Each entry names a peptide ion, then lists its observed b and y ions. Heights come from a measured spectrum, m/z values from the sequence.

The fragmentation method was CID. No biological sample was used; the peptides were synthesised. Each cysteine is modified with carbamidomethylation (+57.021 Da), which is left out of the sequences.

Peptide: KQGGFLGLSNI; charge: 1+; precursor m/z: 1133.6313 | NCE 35
333.1768 1 y3
371.2037 2 b4
446.2609 2 y4
503.2824 8 y5
518.2722 13 b5
616.3665 10 y6
631.3562 48 b6
688.3777 17 b7
763.4349 6 y7
801.4617 100 b8
820.4564 5 y8
877.4778 14 y9
888.4938 56 b9
1002.5367 83 b10
1005.5364 28 y10

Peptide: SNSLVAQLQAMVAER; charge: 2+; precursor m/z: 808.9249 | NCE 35
289.1143 3 b3
304.1616 8 y2
375.1987 38 y3
402.1983 6 b4
474.2671 36 y4
501.2667 17 b5
523.2766 1 y9 2+
558.7952 1 y10 2+
572.3038 10 b6
605.3076 28 y5
608.3293 1 y11 2+
664.8714 4 y12 2+
676.3447 38 y6
700.3624 10 b7
708.3874 9 y13 2+
765.4089 1 y14 2+
804.4033 6 y7
813.4465 4 b8
917.4873 46 y8
941.5051 14 b9
1012.5422 18 b10
1045.5459 44 y9
1116.5830 100 y10
1143.5826 23 b11
1215.6514 27 y11
1242.6511 39 b12
1313.6882 9 b13
1328.7355 2 y12
1415.7675 1 y13
1442.7308 8 b14

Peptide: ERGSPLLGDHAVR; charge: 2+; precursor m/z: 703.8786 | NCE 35
274.1874 1 y2
286.1510 4 b2
343.1725 2 b3
345.2245 2 y3
377.2163 1 b7 2+
384.2116 1 y7 2+
430.2045 3 b4
463.2405 1 b9 2+
482.2834 99 y4
489.2800 1 y9 2+
527.2573 1 b5
531.7700 6 b10 2+
561.3067 1 y11 2+
567.2885 8 b11 2+
597.3104 4 y5
616.8228 6 b12 2+
639.3573 53 y12 2+
640.3413 11 b6
654.3318 8 y6
753.4254 3 b7
767.4158 3 y7
810.4468 1 b8
880.4999 1 y8
925.4738 100 b9
977.5527 7 y9
1062.5327 2 b10
1064.5847 2 y10
1121.6062 11 y11
1133.5698 1 b11
1232.6382 8 b12
1277.7073 1 y12

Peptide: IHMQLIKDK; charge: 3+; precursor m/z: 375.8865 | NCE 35
126.0788 1 b2 2+
147.1128 16 y1
195.6210 1 y3 2+
251.1503 36 b2
252.1630 8 y4 2+
255.6283 1 b4 2+
262.1397 13 y2
312.1703 5 b5 2+
382.1907 3 b3
390.2347 18 y3
432.7598 5 b7 2+
438.2546 100 y7 2+
490.2733 22 b8 2+
503.3188 13 y4
506.7841 98 y8 2+
510.2493 12 b4
616.4028 10 y5
623.3334 19 b5
736.4174 3 b6
744.4614 2 y6
875.5019 1 y7

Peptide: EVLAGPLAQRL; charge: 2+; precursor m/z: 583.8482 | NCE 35
229.1183 12 b2
288.2030 15 y2
300.6950 1 y5 2+
342.2024 16 b3
349.2214 8 y6 2+
377.7321 7 y7 2+
413.2395 47 b4
413.2507 47 y8 2+
416.2616 29 y3
469.7927 89 y9 2+
470.2609 89 b5
487.2987 24 y4
518.3009 27 b10 2+
519.3269 3 y10 2+
567.3137 3 b6
600.3828 2 y5
680.3978 7 b7
697.4355 56 y6
751.4349 6 b8
754.4570 100 y7
825.4941 46 y8
879.4935 6 b9
938.5782 14 y9
1035.5946 1 b10
1037.6466 1 y10